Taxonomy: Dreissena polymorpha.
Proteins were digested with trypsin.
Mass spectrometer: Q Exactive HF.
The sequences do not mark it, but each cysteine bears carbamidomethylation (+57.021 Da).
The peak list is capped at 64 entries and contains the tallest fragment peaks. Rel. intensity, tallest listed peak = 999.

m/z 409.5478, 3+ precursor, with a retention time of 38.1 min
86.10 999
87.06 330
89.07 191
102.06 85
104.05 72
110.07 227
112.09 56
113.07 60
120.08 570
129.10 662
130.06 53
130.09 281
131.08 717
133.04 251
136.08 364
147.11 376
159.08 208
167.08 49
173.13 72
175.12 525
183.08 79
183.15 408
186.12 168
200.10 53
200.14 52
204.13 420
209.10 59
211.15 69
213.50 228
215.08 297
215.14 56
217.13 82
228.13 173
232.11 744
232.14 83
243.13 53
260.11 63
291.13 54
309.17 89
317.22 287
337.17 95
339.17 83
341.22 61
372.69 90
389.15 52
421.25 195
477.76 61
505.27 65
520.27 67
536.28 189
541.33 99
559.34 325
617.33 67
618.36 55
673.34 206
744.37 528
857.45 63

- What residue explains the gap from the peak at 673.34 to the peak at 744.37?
  The spacing of 71.03 matches alanine (A), whose residue mass is 71.04.

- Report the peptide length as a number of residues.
  Peptide length = 11 residues.

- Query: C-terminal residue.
  Arginine, written R.

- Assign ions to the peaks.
  175.12 [y1], 421.25 [y3], 536.28 [y4], 673.34 [y5], 337.17 [y5²⁺], 744.37 [y6], 372.69 [y6²⁺], 857.45 [y7], 477.76 [y8²⁺], 159.08 [b2], 131.08 [a2], 86.10 [L/I immonium], 87.06 [N immonium], 110.07 [H immonium], 112.09 [R-NH3 immonium], 120.08 [F immonium]

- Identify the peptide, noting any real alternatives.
  SANPIAHDFVR (very high, 99%)

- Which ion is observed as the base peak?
  At m/z 86.10: L/I immonium, corresponding to the immonium ion of leucine or isoleucine.

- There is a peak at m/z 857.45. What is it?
  mz=857.45; ion=y7; description=the last 7 residues (IAHDFVR), charge 1+

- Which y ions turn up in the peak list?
  y1, y3, y4, y5, y6, y7 and y8.